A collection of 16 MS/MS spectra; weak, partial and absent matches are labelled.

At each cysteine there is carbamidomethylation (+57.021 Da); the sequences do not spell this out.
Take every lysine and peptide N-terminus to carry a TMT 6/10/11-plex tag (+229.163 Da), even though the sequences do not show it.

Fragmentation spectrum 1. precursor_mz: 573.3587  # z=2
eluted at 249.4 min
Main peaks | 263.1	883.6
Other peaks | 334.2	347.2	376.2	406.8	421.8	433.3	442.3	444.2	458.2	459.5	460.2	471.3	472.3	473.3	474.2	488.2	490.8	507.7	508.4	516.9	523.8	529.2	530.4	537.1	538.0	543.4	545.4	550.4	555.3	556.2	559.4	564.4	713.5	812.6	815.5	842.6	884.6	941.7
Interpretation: TLTLALVW, probable
Calculated mass: 1144.7059 Da; Mass error: -2.7 ppm; Share of listed intensity explained: 9%; Specificity: one end was not made by the enzyme
Peak identities: b2 at 444.2, b3 at 545.4, parent-H2O^2+ at 564.4, b6 at 842.6, b7 at 941.7

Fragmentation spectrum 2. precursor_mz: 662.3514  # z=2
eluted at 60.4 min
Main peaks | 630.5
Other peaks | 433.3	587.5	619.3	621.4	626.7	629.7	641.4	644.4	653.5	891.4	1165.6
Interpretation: AQM(ox)EGEGK, favoured
Peak identities: y2 at 433.3, parent-H2O^2+ at 653.5, b6 at 891.4

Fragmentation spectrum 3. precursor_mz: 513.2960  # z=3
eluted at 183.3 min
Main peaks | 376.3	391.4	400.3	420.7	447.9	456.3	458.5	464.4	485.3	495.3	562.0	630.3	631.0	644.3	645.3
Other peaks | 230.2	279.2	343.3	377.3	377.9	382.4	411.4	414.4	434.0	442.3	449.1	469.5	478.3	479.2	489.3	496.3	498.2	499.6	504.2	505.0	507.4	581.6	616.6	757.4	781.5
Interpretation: LITSHLPMHLF, secure
Calculated mass: 1536.8689 Da; Mass error: -1.8 ppm; Share of listed intensity explained: 50%; Specificity: one end was not made by the enzyme
Peak identities: y2 at 279.2, b1 at 343.3, b5-H2O^2+ at 382.4, b5^2+ at 391.4, b9^3+ at 420.7, y7^2+ or b6^2+ at 447.9, b2 at 456.3, b10^3+ at 458.5, parent-H2O^3+ at 507.4, b8^2+ at 562.0, b9^2+ at 630.3, y5 or b4 at 644.3, y6 at 757.4, b5 at 781.5

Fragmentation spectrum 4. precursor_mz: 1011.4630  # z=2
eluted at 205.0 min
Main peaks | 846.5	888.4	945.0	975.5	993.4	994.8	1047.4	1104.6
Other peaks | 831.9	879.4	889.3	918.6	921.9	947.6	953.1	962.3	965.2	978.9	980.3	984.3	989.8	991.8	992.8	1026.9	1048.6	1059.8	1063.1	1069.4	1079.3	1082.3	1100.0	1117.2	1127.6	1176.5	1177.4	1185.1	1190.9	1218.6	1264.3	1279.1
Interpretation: EDTTGLEEGGDVDDLLD, probable
Calculated mass: 2020.9163 Da; Mass error: -2.4 ppm; Share of listed intensity explained: 26%; Specificity: one end was not made by the enzyme
Peak identities: b6 at 846.5, y9 at 918.6, a7 at 947.6, b7 at 975.5, y10 at 1047.4, y10 13C at 1048.6, b8 at 1104.6, y11 at 1176.5, y11 13C at 1177.4, b10 at 1218.6

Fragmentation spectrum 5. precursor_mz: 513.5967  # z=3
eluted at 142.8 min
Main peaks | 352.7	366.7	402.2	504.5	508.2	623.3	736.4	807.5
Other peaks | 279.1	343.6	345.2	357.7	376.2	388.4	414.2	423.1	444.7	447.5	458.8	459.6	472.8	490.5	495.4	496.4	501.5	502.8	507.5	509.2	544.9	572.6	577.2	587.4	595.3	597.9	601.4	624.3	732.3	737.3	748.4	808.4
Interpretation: N(deam)YSHALDGLYR, secure
Calculated mass: 1537.7728 Da; Mass error: -2.9 ppm; Share of listed intensity explained: 65%
Peak identities: b1 at 345.2, b4^2+ at 366.7, b5^2+ at 402.2, b6^2+ at 458.8, y8^2+ at 472.8, y4 or b2 at 508.2, b8^2+ at 544.9, b3-H2O at 577.2, b3 at 595.3, y10^2+ at 597.9, b9^2+ at 601.4, y5 at 623.3, y5 13C at 624.3, b4 at 732.3, y6 at 736.4, y6 13C at 737.3, y7 at 807.5, y7 13C at 808.4

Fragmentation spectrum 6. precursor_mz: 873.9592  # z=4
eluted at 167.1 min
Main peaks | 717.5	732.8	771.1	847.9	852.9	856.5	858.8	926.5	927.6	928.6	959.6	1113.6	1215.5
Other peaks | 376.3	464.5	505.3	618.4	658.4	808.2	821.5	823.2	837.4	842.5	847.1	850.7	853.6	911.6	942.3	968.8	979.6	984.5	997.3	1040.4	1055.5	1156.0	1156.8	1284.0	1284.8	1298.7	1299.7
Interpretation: EVAEYYAQN(deam)GNSAEKWEHPLVIEK, probable or EVAEYYAQNGN(deam)SAEKWEHPLVIEK, outside chance
Too few site-determining ions to place the modification firmly.
Calculated mass: 3491.8181 Da; Mass error: -3.0 ppm; Share of listed intensity explained: 67%
Peak identities under the best match: y1 at 376.3, y6^2+ at 464.5, y2 at 505.3, y3 at 618.4, b4 at 658.4, y4 at 717.5, y15^3+ at 732.8, y16^3+ at 771.1, b5 at 821.5, y18^3+ at 837.4, b18^3+ at 856.5, b20^3+ at 926.5, y6 at 927.6, y6 13C at 928.6, b21^3+ at 959.6, b6 at 984.5, b7 at 1055.5, y16^2+ at 1156.0, b17^2+ at 1215.5, b18^2+ at 1284.0, b9 at 1298.7, b9 13C at 1299.7

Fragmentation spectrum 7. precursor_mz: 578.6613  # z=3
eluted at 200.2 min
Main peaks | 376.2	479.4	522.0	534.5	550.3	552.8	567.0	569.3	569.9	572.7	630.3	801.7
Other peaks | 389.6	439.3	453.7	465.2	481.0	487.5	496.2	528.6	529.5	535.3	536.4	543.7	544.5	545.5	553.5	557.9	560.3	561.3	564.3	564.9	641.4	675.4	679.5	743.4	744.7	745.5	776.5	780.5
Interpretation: FSLAGATNLN(deam)GGLLR, uncertain
Peak identities: b7^2+ at 439.3, b8^2+ at 496.2, y11^2+ or b9-H2O^2+ at 543.7, b9^2+ at 552.8, parent-H2O^3+ at 572.7, y6 at 630.3, y14^2+ at 679.5, y7 at 743.4, b6 at 776.5, b14^2+ at 780.5

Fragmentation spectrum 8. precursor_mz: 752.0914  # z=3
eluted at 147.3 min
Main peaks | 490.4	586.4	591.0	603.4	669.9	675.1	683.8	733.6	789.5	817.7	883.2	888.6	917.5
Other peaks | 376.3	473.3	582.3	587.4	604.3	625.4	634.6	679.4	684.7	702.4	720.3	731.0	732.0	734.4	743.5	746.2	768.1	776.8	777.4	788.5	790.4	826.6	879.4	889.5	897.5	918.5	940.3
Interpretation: CAIVSHPADSVVSVLNK, secure
Calculated mass: 2253.2557 Da; Mass error: -1.5 ppm; Share of listed intensity explained: 68%; Specificity: one end was not made by the enzyme
Peak identities: y1 at 376.3, y2-NH3 at 473.3, y2 at 490.4, y3-NH3 or y9-H2O^2+ at 586.4, b9^2+ at 591.0, y3 at 603.4, y3 13C at 604.3, b10-H2O^2+ at 625.4, b10^2+ at 634.6, b11-H2O^2+ at 675.1, y11^2+ at 679.4, b11^2+ at 683.8, y4 at 702.4, b12^2+ at 733.6, parent-H2O^3+ at 746.2, b13-H2O^2+ at 768.1, b13^2+ at 776.8, y5 at 789.5, y5 13C at 790.4, b14^2+ at 826.6, b6-H2O at 879.4, b15^2+ at 883.2, y6 at 888.6, y6 13C at 889.5, b6 or y15^2+ at 897.5, b16^2+ at 940.3

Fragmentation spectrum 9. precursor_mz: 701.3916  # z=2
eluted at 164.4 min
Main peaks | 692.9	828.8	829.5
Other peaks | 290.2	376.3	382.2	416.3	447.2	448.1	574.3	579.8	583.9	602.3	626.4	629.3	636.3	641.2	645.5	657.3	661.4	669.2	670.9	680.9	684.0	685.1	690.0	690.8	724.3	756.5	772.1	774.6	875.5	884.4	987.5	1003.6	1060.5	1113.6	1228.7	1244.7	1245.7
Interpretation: LALVEEVEDR, uncertain
Peak identities: y2 at 290.2, b4 at 626.4, y5-H2O at 629.3, y7 at 875.5, b6 at 884.4

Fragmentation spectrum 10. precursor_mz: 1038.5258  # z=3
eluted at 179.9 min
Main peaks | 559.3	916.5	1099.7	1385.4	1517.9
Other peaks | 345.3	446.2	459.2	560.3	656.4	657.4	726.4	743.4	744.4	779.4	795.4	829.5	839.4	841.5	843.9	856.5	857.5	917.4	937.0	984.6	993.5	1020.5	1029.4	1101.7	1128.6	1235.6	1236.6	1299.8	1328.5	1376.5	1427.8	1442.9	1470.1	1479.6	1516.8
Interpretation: N(deam)GNPVAENFRVEEVSLPDTINEGQVR, favoured
Peak identities: b1 at 345.3, y4 at 459.2, b13^2+ or y15^2+ at 843.9, y8 at 916.5, y8 13C at 917.4, b15^2+ at 937.0, b16-H2O^2+ at 984.6, b16^2+ at 993.5, b18^2+ at 1099.7, y19^2+ at 1101.7, y10 at 1128.6, y23^2+ at 1299.8, y12 or b22^2+ at 1328.5, y25-H2O^2+ or y25-NH3^2+ at 1376.5, y25^2+ at 1385.4, y13 at 1427.8, b25^2+ at 1470.1

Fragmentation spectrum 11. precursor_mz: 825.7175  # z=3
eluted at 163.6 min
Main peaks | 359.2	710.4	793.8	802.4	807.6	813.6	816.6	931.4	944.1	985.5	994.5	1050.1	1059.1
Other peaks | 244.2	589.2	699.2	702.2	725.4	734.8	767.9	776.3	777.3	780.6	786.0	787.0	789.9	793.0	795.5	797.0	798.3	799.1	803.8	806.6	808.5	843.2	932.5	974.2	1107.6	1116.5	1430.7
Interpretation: SSEGLVEPTEEEEQLTEDPQ, probable
Calculated mass: 2474.1387 Da; Mass error: -3.2 ppm; Share of listed intensity explained: 51%; Specificity: one end was not made by the enzyme
Peak identities: y2 at 244.2, y3 at 359.2, y5 at 589.2, y6 at 702.2, b6 at 802.4, b7 at 931.4, b7 13C at 932.5, b15^2+ at 944.1, b16-H2O^2+ at 985.5, b16^2+ at 994.5, b17-H2O^2+ at 1050.1, b17^2+ at 1059.1, b18-H2O^2+ at 1107.6, b18^2+ at 1116.5

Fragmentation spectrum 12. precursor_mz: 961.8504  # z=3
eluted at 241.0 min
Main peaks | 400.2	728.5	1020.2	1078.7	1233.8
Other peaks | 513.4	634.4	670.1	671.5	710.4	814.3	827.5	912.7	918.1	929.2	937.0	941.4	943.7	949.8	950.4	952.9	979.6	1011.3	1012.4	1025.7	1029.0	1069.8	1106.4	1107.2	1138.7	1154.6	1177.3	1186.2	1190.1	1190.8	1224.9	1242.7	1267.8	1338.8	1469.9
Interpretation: GAIGDVGIILEAMGTNDTVVGGTLPQR, probable
Calculated mass: 2882.5374 Da; Mass error: -2.8 ppm; Share of listed intensity explained: 75%; Specificity: one end was not made by the enzyme
Peak identities: y3 at 400.2, y4 at 513.4, b12^2+ at 670.1, y6 at 671.5, y7-H2O at 710.4, y7 at 728.5, y8 at 827.5, b8 at 912.7, b17^2+ at 929.2, b18^2+ at 979.6, b19-H2O^2+ at 1020.2, b9 at 1025.7, b19^2+ at 1029.0, b20-H2O^2+ at 1069.8, b20^2+ at 1078.7, b21^2+ at 1107.2, b10 at 1138.7, b23-H2O^2+ at 1177.3, b23^2+ at 1186.2, b24-H2O^2+ at 1233.8, b24^2+ at 1242.7, b11 at 1267.8, b12 at 1338.8, b13 at 1469.9

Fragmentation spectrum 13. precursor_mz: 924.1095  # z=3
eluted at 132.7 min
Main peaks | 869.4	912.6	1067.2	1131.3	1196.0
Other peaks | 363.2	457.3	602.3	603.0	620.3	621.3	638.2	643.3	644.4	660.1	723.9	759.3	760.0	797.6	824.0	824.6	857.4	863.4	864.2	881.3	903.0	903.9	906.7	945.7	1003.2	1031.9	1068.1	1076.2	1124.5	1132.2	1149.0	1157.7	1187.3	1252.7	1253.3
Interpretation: AGVYPEKDQAENEDGAQENTF, secure
Calculated mass: 2769.3135 Da; Mass error: -2.5 ppm; Share of listed intensity explained: 56%; Specificity: one end was not made by the enzyme
Peak identities: y3-H2O at 363.2, b3 at 457.3, b4 at 620.3, b4 13C at 621.3, y5 at 638.2, b8^2+ at 660.1, b9^2+ at 723.9, b10^2+ at 759.3, b11^2+ at 824.0, y8-H2O at 863.4, y8 at 881.3, b13^2+ at 945.7, b14^2+ at 1003.2, b16^2+ at 1067.2, y17^2+ at 1076.2, y10 at 1124.5, b17^2+ at 1131.3, y18^2+ at 1157.7, b18^2+ at 1196.0, b19^2+ at 1252.7

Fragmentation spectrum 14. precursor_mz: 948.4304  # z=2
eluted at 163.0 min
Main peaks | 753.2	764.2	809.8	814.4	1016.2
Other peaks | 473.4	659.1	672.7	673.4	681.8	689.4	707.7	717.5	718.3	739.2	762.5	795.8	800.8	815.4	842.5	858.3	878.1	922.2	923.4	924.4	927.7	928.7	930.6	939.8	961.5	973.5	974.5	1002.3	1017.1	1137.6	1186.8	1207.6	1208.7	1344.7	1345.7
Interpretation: QGAEGWDYAHCLPY, secure
Calculated mass: 1894.8511 Da; Mass error: -2.6 ppm; Share of listed intensity explained: 37%; Specificity: one end was not made by the enzyme
Peak identities: y5 at 689.4, b11^2+ at 753.2, b12^2+ at 809.8, b7 at 973.5, b7 13C at 974.5, b9 at 1207.6, b10 at 1344.7

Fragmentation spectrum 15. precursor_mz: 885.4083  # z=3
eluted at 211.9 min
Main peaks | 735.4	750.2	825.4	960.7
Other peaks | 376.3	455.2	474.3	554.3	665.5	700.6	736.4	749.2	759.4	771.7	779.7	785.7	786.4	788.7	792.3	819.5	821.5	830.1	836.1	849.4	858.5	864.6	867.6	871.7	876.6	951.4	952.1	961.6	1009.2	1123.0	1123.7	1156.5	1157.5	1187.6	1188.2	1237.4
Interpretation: IDDIYGDQHLVCTCPPMEVY, probable
Calculated mass: 2653.2065 Da; Mass error: -1.3 ppm; Share of listed intensity explained: 52%; Specificity: one end was not made by the enzyme
Peak identities: b10^2+ at 700.6, y6 at 735.4, y6 13C at 736.4, b11^2+ at 750.2, b12^2+ at 830.1, b5 at 849.4, b13-H2O^2+ at 871.7, b14^2+ at 960.7, b15^2+ at 1009.2, b17^2+ at 1123.0, y9 at 1156.5, y9 13C at 1157.5, b18^2+ at 1187.6

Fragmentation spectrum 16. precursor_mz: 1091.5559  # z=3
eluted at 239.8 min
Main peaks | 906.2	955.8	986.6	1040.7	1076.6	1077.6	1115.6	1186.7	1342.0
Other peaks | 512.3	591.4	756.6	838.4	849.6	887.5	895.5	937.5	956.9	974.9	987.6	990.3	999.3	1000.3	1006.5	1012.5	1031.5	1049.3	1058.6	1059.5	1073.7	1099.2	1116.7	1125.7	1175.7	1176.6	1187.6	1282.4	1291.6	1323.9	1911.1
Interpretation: CGQQLAVEAPVEADLVSTVPESATPAALGY, uncertain
Peak identities: y6 at 591.4, b12^2+ at 756.6, b14^2+ at 849.6, b6 at 887.5, b15^2+ at 906.2, b16^2+ at 955.8, b7 at 986.6, b7 13C at 987.6, b17-H2O^2+ at 990.3, b17^2+ at 999.3, b18-H2O^2+ at 1040.7, y11-H2O at 1058.6, y11-H2O 13C at 1059.5, y11 at 1076.6, y11 13C at 1077.6, b19^2+ at 1099.2, b8 at 1115.6, b8 13C at 1116.7, y12 at 1175.7, y12 13C at 1176.6, b9 at 1186.7, b9 13C at 1187.6, b23-H2O^2+ at 1282.4, b23^2+ at 1291.6, b24^2+ at 1342.0

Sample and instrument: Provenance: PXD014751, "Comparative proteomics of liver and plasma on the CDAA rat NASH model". Derived from Rattus norvegicus. Rats were fed a choline-deficient L-amino acid-defined (CDAA) diet with cholesterol to induce NASH or a choline-supplemented (CSAA) control diet, and liver and plasma were profiled by TMT proteomics at 12 weeks to find fibrosis-predictive plasma biomarkers. Healthy and diseased animals were distributed equally across TMT plexes, and the results were integrated with liver RNA-Seq and histology. Sample details: strain: Han Wistar (RjHan:WI); time: 12 weeks on diet; diet: CDAA and CSAA animals mixed in one TMT plex. The sample was digested using trypsin. Spectra were acquired by CID fragmentation; the instrument was Orbitrap Fusion Lumos. The fragment scans are low resolution (about ±0.5 m/z).